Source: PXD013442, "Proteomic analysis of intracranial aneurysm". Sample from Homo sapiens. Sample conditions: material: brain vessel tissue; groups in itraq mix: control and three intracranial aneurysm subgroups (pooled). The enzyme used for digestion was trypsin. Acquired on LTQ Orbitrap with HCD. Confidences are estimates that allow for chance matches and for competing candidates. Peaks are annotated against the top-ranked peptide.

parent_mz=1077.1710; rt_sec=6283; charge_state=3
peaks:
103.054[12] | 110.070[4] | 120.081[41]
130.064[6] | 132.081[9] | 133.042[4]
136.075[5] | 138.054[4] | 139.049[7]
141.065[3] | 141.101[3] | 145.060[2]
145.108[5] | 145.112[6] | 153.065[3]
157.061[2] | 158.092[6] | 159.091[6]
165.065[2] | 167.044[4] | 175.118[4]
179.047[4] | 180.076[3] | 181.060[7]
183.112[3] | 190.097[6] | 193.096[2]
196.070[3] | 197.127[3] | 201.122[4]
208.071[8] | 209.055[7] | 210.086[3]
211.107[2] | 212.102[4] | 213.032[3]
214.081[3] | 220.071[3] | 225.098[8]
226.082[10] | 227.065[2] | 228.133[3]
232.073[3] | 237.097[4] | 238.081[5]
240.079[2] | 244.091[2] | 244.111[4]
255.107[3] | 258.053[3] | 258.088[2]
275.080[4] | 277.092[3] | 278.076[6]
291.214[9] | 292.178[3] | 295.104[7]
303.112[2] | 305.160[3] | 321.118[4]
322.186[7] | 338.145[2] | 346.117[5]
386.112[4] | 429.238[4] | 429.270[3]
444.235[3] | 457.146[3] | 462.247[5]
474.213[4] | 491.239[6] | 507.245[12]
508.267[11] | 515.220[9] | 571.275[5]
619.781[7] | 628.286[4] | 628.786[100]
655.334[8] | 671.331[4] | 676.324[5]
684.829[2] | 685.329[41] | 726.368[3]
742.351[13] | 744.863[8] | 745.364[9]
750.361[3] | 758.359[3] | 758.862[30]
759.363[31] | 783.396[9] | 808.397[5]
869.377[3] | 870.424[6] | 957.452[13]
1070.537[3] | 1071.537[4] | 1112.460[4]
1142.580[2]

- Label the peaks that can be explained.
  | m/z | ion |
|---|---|
| 175.118 | y1 +R |
| 322.186 | y2 +F |
| 508.267 | y3 +W |
| 655.334 | y4 +F |
| 726.368 | y5 +A |
| 783.396 | y6 +G |
| 870.424 | y7 +S |
| 957.452 | y8 +S |
| 1070.537 | y9 +L |
| 292.178 | b1 +[iTRAQ4plex]-F |
| 742.351 | b5 |
| 507.245 | b7 2+ +RD |
| 571.275 | b8 2+ +Q |
| 628.786 | b9 2+ +D |
| 685.329 | b10 2+ +L |
| 758.862 | b11 2+ +F |
| 808.397 | b12 2+ +V |
| 158.092 | y1-NH3 |
| 305.160 | y2-NH3 |
| 491.239 | y3-NH3 |
| 462.247 | b3-H2O |
| 619.781 | b9-H2O 2+ |
| 676.324 | b10-H2O 2+ |
| 750.361 | b11-NH3 2+ |
| 145.060 | int. SG |
| 183.112 | int. LS-H2O |
| 201.122 | int. LS |
| 228.133 | int. VQ |
| 232.073 | int. C[Carbamidomethyl]A |
| 244.091 | int. DQ |
| 275.080 | int. NC[Carbamidomethyl] |
| 303.112 | int. C[Carbamidomethyl]AA |
| 346.117 | int. NC[Carbamidomethyl]A |
| 515.220 | int. DRDQ |
| 120.081 | imm(F) |
| 133.042 | imm(C(cam)) |
| 159.091 | imm(W) |
| 145.108 | cleaved tag |
| 759.363 | b11 2+ 13C |

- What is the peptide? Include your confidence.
  [iTRAQ4plex]-FSTFDRDQDLFVQNC[Carbamidomethyl]AALSSGAFWFR (99%)

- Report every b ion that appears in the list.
  b1, b5, b7, b8, b9, b10, b11 and b12.

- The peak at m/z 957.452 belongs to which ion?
  Peak m/z 957.452 -> y8: the last 8 residues (SSGAFWFR), charge 1+.

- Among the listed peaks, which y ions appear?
  y1, y2, y3, y4, y5, y6, y7, y8 and y9.

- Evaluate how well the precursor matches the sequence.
  Calc. m/z 1077.1809, error -9.2 ppm.